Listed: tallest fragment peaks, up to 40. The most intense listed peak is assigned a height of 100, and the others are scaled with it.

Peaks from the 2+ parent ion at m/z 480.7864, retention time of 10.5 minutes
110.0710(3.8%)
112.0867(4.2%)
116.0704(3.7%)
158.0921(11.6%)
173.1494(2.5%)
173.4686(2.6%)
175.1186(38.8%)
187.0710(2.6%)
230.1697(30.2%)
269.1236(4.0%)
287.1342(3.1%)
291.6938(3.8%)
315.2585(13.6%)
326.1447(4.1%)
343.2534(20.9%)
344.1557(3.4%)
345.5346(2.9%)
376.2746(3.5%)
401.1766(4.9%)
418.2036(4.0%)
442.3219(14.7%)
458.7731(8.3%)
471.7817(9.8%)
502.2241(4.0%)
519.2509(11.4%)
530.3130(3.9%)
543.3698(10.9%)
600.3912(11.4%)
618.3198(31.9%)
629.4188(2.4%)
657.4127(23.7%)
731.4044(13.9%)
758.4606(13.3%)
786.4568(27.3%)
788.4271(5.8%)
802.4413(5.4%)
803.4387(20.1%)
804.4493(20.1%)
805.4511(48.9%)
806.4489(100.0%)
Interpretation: [+229.1629]-IVTGGER
Match confidence: 0.99
Modifications: a TMT 6/10/11-plex tag on the N-terminus
Formula: C38[13C]4H74N11[15N]O13
Error: -2.1 ppm
Explained intensity: 54%
Backbone bonds with an ion: 6 of 6
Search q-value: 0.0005
Protein match: aldehyde dehydrogenase (NAD(+)) (CTHT_0006570, G0RYG1)
Neutral mass: 959.558 Da
Order taken from the database: none
Identified fragments: y1+ (175.12), y6+ (618.32), whole tag (230.17), b6+ (786.46), b5+ (657.41), b1+ (343.25), b2+ (442.32), a1+ (315.26), a6+ (758.46), y1-NH3+ (158.09), b4+ (600.39), y5+ (519.25), b3+ (543.37), prec-H2O++ (471.78), y4-NH3+ (401.18), immonium R-NH3 (112.09), y5-NH3+ (502.22), y4+ (418.20), y3-NH3+ (344.16), y2-NH3+ (287.13), internal-GE (187.07), a5+ (629.42)

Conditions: The sample was obtained from Thermochaetoides thermophila. Conditions of this sample: strain: CGMCC 3.17990; material: mycelium; medium: CCM medium; time: 3 days growth; temperature: 30, 50 and 55 °C mixed in one TMT set; fraction: 1. The protease here was trypsin. Data were collected with HCD fragmentation on Q Exactive Plus.